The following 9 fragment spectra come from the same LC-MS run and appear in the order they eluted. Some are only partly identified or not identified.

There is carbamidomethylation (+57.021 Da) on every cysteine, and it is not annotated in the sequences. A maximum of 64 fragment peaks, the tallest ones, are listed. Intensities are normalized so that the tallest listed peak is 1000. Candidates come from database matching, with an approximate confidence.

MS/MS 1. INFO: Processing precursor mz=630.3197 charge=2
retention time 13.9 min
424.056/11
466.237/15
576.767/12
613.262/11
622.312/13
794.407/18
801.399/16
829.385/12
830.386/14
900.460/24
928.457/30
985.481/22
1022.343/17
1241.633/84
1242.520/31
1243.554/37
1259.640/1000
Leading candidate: PRPDYEAVGQK 0.85
Calculated mass: 1258.6306 Da
Backbone bonds with an ion: 4 of 10
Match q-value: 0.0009
Precursor neutral mass: 1258.625 Da
Peak labels:
  466.237 b4
  794.407 y7
  829.385 b7
  900.460 a8
  928.457 b8
  985.481 b9
  1259.640 p

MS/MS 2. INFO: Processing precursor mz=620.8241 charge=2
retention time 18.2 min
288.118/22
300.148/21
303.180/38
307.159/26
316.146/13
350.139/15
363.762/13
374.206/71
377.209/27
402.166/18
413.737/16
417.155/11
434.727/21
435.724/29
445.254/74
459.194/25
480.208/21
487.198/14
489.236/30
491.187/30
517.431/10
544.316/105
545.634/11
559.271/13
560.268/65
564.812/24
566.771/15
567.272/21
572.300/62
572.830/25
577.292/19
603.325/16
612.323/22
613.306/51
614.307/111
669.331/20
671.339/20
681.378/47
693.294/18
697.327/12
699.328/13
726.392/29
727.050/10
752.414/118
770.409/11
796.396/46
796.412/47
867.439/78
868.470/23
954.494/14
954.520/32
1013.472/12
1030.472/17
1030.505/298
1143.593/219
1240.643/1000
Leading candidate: PLYDAHVAAGAR 0.99
Calculated mass: 1239.6360 Da
Backbone bonds with an ion: 9 of 11
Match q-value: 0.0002
Precursor neutral mass: 1239.634 Da
Specificity: one end was not made by the enzyme
Peak labels:
  303.180 y3
  374.206 b3
  445.254 y5
  489.236 b4
  544.316 y6
  560.268 b5
  572.300 y11^2
  612.323 p-NH3^2
  669.331 a6
  681.378 y7
  697.327 b6
  752.414 y8
  796.396 b7
  867.439 b8
  1013.472 y10-NH3
  1030.505 y10
  1143.593 y11
  1240.643 p

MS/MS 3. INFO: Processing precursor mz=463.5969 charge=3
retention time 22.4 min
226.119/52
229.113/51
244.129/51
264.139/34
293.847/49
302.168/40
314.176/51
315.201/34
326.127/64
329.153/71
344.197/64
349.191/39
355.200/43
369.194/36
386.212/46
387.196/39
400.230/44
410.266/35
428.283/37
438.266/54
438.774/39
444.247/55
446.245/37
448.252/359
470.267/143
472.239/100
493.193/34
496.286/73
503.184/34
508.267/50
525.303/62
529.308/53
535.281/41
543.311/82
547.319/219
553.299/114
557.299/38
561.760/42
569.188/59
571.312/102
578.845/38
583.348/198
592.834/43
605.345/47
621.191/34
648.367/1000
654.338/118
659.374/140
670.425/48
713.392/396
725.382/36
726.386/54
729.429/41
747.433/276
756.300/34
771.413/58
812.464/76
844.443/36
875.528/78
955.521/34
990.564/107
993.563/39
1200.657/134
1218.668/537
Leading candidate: AVEVDKVTVTATR 0.99
Calculated mass: 1387.7671 Da
Backbone bonds with an ion: 8 of 12
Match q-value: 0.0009
Precursor neutral mass: 1387.769 Da
Specificity: one end was not made by the enzyme
Peak labels:
  244.129 int(DK)
  428.283 int(KVTV)
  438.266 y8^2
  444.247 int(DKVT)
  448.252 y4
  472.239 int(EVDK)
  529.308 y5-H2O
  547.319 y5
  648.367 y6
  659.374 y12^2
  729.429 y7-H2O
  747.433 y7
  875.528 y8
  990.564 y9
  1200.657 y11-H2O
  1218.668 y11

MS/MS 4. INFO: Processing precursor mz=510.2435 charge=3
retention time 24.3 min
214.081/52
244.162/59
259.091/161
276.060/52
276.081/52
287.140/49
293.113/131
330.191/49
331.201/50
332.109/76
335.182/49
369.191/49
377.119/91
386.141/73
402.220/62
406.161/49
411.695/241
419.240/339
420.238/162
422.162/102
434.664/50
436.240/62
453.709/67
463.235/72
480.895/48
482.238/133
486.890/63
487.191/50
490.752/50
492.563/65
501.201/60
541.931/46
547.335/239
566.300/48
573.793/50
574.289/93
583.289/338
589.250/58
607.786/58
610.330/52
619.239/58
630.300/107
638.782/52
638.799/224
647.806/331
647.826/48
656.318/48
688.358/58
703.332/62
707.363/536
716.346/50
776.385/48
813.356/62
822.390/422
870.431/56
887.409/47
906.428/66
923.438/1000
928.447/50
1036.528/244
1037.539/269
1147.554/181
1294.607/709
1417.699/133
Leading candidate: AYEEITN(+0.98)CKPFR 0.99
Calculated mass: 1527.7028 Da
Backbone bonds with an ion: 8 of 11
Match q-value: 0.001
Precursor neutral mass: 1527.709 Da
Peak labels:
  259.091 int(EE)
  293.113 int(YE)
  411.695 y6^2
  419.240 y3
  453.709 y7-NH3^2
  547.335 y4
  583.289 y9^2
  638.799 y10-H2O^2
  647.806 y10^2
  707.363 y5
  822.390 y6
  923.438 y7
  1036.528 y8
  1037.539 y8 13C
  1147.554 y9-H2O
  1294.607 y10

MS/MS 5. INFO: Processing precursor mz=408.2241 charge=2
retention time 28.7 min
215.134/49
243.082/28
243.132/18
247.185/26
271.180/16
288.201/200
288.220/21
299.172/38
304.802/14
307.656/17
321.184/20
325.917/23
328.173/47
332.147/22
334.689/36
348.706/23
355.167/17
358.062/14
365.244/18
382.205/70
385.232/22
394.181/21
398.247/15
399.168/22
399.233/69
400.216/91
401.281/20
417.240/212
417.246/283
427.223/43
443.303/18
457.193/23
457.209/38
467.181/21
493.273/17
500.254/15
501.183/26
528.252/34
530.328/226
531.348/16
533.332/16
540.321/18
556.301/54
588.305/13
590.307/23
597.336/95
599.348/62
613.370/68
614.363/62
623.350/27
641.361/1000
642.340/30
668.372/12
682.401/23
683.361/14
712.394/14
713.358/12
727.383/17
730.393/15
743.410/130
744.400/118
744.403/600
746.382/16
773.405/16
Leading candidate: AMT(-18.01)IEIR 0.90
Calculated mass: 814.4371 Da
Backbone bonds with an ion: 5 of 6
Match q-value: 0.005
Precursor neutral mass: 814.434 Da
Peak labels:
  271.180 y2-NH3
  288.201 y2
  399.233 y3-H2O
  400.216 y3-NH3
  417.246 y3
  457.209 int(MT(-18.01)IE)
  500.254 a5
  528.252 b5
  530.328 y4
  613.370 y5
  727.383 y6-NH3
  744.403 y6

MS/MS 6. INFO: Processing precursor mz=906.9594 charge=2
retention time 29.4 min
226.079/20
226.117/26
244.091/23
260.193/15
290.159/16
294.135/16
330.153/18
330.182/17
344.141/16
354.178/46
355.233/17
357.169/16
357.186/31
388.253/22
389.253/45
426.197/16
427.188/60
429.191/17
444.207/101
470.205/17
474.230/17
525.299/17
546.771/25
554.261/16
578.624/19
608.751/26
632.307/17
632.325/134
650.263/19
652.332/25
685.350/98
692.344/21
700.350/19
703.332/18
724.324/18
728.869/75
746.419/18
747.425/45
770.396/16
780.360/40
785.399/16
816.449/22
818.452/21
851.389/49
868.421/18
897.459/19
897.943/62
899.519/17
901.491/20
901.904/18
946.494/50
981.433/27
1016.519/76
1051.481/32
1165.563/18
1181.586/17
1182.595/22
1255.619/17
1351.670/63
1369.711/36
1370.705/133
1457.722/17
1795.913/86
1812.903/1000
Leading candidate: QDISPQQAEALN(+0.98)EQLK 0.80; else QDISPQQAEALNEQ(+0.98)LK 0.05
The peaks do not settle the modification site.
Precursor neutral mass: 1811.904 Da
Peak labels (top candidate):
  226.079 b2-H2O
  244.091 b2
  260.193 y2
  354.178 int(PQQ)
  388.253 y3
  426.197 b4-H2O
  427.188 b4-NH3
  444.207 b4
  632.325 y5
  685.350 y12^2
  728.869 y13^2
  780.360 b7-NH3
  785.399 y14^2
  816.449 y7
  851.389 b8-NH3
  868.421 b8
  897.943 p-H2O^2
  1016.519 y9
  1051.481 b10-NH3
  1181.586 b11
  1182.595 b11 13C
  1255.619 y11-NH3
  1351.670 y12-H2O
  1369.711 y12
  1812.903 p

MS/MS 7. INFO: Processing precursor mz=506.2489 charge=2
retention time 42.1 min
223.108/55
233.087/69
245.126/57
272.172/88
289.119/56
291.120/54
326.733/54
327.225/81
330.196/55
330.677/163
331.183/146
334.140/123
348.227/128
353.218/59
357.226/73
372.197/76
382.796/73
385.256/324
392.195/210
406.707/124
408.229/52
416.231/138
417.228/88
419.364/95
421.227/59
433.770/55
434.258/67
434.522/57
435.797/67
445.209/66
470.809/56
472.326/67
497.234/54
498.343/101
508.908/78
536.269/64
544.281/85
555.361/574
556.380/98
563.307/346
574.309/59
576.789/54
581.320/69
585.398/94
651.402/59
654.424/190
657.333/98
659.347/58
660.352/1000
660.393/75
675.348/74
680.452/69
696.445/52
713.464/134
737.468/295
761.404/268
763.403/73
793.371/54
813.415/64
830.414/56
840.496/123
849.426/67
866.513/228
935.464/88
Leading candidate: YSTPFFLH 0.98
Calculated mass: 1010.4862 Da
Backbone bonds with an ion: 4 of 7
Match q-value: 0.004
Precursor neutral mass: 1010.483 Da
Specificity: one end was not made by the enzyme
Peak labels:
  223.108 a2
  330.677 y5^2
  334.140 b3-H2O
  372.197 y6-H2O^2
  408.229 int(FFL)
  416.231 y3
  563.307 y4
  660.352 y5
  761.404 y6
  830.414 y7-H2O

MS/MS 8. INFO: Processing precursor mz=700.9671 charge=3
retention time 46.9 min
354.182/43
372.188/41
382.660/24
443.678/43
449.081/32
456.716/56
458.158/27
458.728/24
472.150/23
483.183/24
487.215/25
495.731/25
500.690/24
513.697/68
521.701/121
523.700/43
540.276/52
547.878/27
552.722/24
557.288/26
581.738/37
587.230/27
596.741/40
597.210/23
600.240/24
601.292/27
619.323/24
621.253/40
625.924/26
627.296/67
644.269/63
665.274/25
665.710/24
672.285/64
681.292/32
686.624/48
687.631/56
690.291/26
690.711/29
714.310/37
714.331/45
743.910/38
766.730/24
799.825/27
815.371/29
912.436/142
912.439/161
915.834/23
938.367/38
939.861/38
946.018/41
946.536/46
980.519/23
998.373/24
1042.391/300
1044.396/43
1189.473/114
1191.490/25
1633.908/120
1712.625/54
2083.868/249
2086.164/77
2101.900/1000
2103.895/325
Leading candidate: ILFMNTGPDFPTSSYETK and an iron(III) ion in place of three protons (+52.911 Da), position not fixed by the fragments 0.40
Precursor neutral mass: 2099.879 Da
Peak labels:
  456.716 y8^2
  540.276 y4
  619.323 b5
  627.296 y5
  714.331 y6
  815.371 y7
  912.436 y8
  1042.391 b9
  1189.473 b10

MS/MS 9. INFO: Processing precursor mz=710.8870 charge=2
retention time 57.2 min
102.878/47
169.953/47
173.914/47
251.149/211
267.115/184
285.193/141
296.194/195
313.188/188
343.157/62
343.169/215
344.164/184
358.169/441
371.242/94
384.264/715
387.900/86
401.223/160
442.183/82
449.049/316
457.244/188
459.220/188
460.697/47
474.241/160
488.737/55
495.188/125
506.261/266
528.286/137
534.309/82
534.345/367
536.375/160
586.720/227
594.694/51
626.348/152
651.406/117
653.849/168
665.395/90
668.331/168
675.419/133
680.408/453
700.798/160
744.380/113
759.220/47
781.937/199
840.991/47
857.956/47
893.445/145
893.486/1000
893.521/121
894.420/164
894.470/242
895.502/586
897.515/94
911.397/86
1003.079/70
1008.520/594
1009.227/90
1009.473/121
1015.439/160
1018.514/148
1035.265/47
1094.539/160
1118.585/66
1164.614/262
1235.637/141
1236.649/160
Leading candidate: LAAGVDPFDLFVR via the M+1 peak 0.99
Calculated mass: 1418.7558 Da
Backbone bonds with an ion: 7 of 12
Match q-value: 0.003
Precursor neutral mass: 1419.759 Da (M+1 peak)
Peak labels:
  285.193 a4
  313.188 b4
  534.345 y4
  653.849 y12^2
  893.486 y7
  1008.520 y8
  1164.614 y10
  1235.637 y11
  1236.649 y11 13C

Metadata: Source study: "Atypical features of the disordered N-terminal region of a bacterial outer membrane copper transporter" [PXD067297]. Sampled organism(s): Caulobacter vibrioides NA1000. Sample details: strain: NA1000; medium: PYE. The protease here was trypsin. MS/MS acquired on timsTOF Pro.